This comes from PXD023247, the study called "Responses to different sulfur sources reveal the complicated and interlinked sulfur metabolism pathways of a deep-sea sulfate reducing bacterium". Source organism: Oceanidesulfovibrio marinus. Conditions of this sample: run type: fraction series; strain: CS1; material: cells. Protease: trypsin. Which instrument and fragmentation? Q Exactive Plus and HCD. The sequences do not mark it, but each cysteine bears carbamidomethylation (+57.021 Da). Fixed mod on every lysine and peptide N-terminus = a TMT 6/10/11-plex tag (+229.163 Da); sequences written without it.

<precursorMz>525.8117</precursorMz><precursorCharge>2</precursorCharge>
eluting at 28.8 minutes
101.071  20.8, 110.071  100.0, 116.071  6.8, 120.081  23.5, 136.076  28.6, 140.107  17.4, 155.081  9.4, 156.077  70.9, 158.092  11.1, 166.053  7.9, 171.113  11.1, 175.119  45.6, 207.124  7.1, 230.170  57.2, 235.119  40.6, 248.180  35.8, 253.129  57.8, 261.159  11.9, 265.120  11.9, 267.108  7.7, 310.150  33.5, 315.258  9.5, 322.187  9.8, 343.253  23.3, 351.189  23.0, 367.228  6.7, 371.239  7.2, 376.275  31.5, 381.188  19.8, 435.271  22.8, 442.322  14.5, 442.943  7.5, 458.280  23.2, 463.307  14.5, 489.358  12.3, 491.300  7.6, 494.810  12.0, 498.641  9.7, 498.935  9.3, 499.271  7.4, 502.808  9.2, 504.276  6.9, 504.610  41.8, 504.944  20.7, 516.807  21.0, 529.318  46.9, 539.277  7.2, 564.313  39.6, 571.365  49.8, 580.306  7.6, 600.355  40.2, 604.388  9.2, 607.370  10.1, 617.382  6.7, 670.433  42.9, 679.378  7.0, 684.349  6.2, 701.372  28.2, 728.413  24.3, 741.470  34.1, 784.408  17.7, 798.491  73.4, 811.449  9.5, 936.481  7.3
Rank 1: LVEVAGPH (99%)
PTMs: only the fixed ones | Formula: C45[13C]4H80N11[15N]O13 | Calculated mass: 1049.6072 Da | Precursor mass error: +1.5 ppm | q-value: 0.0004 | Residues whose order the peaks leave open: none
Explained peaks: 156.077 = y1 +H, 253.129 = y2 +P, 310.150 = y3 +G, 381.188 = y4 +A, 343.253 = b1 +L, 442.322 = b2 +V, 571.365 = b3 +E, 670.433 = b4 +V, 741.470 = b5 +A, 798.491 = b6 +G, 235.119 = y2-H2O, 315.258 = a1, 516.807 = prec-H2O^2, 110.071 = immonium H, 230.170 = tag ion